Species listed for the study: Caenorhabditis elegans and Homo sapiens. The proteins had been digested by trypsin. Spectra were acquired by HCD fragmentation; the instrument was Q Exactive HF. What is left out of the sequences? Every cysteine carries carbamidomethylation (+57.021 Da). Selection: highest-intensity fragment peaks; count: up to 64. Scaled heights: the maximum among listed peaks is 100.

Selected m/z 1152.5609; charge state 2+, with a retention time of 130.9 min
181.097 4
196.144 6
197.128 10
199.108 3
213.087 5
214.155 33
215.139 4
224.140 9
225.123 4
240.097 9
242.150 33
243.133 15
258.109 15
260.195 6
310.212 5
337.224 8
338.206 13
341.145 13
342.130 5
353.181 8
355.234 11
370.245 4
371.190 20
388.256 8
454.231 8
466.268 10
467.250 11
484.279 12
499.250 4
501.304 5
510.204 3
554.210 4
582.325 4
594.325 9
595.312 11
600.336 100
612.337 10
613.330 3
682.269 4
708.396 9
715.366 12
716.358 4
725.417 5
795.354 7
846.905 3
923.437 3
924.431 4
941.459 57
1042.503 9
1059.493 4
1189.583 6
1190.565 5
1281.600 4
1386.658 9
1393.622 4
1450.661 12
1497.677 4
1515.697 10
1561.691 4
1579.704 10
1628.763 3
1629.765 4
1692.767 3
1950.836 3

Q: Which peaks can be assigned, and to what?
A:
260.195: y2 +LK
388.256: y3 +Q
600.336: y5 +PD
715.366: y6 +D
941.459: y8 +PE
1042.503: y9 +T
1189.583: y10 +F
1393.622: y12 +GM[+15.9949]
1450.661: y13 +G
1579.704: y14 +E
1692.767: y15 +I
846.905: y15²⁺
242.150: b2 +QI
355.234: b3 +I
484.279: b4 +E
612.337: b5 +Q
725.417: b6 +I
370.245: y3-H2O
582.325: y5-H2O
923.437: y8-H2O
924.431: y8-NH3
1386.658: y13-CH4SO
1515.697: y14-CH4SO
1561.691: y14-H2O
224.140: b2-H2O
225.123: b2-NH3
337.224: b3-H2O
338.206: b3-NH3
466.268: b4-H2O
467.250: b4-NH3
594.325: b5-H2O
595.312: b5-NH3
708.396: b6-NH3
214.155: a2
181.097: int(TP-H2O)
199.108: int(TP)
213.087: int(DP)
215.139: int(IE-CO)
240.097: int(EQ-H2O)
243.133: int(IE)
258.109: int(EQ)
341.145: int(PDQ)
342.130: int(PED)
353.181: int(IEQ-H2O)
371.190: int(IEQ)
454.231: int(PDQL)
554.210: int(PEDPD)
682.269: int(PEDPDQ)

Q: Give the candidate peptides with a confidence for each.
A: QIIEQIEGGM[+15.9949]FTPEDPDQLK (confidence 99%)

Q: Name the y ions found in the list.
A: y2, y3, y5, y6, y8, y9, y10, y12, y13, y14 and y15.